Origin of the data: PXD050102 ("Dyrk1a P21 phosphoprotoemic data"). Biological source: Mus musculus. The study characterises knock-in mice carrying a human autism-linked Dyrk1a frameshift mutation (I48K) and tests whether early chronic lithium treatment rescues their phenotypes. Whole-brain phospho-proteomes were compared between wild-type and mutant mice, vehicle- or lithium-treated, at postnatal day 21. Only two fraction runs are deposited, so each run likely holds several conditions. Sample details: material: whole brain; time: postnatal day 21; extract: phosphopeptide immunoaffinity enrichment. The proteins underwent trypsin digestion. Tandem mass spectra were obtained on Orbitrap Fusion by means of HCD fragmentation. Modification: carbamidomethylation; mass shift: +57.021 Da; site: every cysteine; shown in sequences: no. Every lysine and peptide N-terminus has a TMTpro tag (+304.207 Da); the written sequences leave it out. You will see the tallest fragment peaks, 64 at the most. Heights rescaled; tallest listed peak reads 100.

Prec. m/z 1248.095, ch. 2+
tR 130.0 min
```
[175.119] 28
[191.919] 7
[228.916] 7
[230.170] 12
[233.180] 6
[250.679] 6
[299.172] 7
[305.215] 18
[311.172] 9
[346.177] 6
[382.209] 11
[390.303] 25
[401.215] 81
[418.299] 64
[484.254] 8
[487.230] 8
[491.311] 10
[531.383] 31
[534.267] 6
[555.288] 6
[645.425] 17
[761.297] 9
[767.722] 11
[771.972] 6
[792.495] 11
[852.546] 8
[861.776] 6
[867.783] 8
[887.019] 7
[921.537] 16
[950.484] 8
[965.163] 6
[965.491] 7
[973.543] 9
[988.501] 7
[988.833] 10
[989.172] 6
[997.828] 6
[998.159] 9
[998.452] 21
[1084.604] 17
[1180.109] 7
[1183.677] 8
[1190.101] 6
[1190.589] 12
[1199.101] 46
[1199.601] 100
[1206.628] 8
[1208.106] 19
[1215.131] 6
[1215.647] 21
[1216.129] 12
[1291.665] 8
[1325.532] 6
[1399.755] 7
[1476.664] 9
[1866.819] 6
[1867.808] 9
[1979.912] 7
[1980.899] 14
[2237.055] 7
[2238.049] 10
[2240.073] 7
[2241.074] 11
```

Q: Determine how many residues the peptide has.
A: 18 residues.

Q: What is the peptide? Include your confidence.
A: IINFEYVTDEENAAT[Phospho]PER
How sure: 0.99

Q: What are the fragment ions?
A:
- y1, 175.12
- whole tag, 305.22
- a1, 390.30
- y3, 401.22
- b1, 418.30
- y4-H3PO4, 484.25
- b2, 531.38
- y5-H3PO4, 555.29
- b3, 645.43
- b4, 792.50
- b5, 921.54
- y9-H3PO4, 998.45
- b6, 1084.60
- b7, 1183.68
- p-H3PO4 2+, 1199.10
- p-H3PO4 2+ 13C, 1199.60
- b9, 1399.76
- y13-H3PO4, 1476.66
- y16-H3PO4, 1866.82
- y16-H3PO4 13C, 1867.81
- y17-H3PO4, 1979.91

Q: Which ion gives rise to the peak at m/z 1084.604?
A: For m/z 1084.604, the assignment is b6: the first 6 residues (IINFEY), charge 1+.

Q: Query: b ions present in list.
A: b1, b2, b3, b4, b5, b6, b7 and b9.

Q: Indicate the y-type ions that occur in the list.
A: y1 and y3.